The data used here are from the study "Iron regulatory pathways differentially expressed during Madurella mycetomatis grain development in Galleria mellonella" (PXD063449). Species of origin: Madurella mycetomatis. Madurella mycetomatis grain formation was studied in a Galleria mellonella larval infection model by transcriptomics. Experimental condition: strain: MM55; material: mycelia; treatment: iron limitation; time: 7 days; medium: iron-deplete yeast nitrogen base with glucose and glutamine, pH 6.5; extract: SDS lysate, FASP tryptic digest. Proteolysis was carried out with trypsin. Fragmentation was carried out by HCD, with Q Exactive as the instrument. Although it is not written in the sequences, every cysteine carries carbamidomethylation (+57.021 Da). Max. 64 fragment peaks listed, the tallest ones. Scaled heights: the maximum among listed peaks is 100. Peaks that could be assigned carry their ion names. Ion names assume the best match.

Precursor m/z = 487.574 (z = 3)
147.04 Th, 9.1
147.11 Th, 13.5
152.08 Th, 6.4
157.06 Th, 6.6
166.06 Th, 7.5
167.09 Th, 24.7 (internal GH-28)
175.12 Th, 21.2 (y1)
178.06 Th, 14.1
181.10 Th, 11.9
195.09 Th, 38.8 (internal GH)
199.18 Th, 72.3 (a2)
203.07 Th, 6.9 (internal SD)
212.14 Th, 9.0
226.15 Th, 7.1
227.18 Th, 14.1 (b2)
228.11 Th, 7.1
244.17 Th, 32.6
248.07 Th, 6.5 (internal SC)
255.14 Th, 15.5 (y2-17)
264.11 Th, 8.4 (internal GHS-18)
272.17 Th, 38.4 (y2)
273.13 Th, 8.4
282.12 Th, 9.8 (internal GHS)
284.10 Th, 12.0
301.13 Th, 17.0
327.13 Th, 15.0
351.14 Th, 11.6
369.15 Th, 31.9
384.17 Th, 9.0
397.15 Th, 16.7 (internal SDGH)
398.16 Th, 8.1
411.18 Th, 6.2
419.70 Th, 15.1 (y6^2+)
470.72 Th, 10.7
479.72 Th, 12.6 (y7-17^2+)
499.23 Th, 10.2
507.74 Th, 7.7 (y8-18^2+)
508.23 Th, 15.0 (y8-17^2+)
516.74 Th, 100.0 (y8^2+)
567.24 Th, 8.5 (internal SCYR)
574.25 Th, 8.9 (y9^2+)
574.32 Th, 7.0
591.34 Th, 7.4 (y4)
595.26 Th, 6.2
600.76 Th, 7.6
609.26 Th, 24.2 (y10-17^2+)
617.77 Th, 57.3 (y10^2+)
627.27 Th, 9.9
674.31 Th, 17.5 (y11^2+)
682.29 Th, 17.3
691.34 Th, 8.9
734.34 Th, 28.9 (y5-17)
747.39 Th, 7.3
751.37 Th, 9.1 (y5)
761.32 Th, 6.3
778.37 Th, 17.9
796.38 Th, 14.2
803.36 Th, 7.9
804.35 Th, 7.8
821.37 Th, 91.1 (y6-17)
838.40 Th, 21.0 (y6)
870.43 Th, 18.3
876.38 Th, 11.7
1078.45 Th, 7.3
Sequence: LLSDGHSCYRPR
Match probability: 99%
Monoisotopic mass: 1459.6990 Da
Matched intensity: 62%
Bonds covered: 9 of 11
Species: Madurella mycetomatis
Precursor neutral mass: 1459.700 Da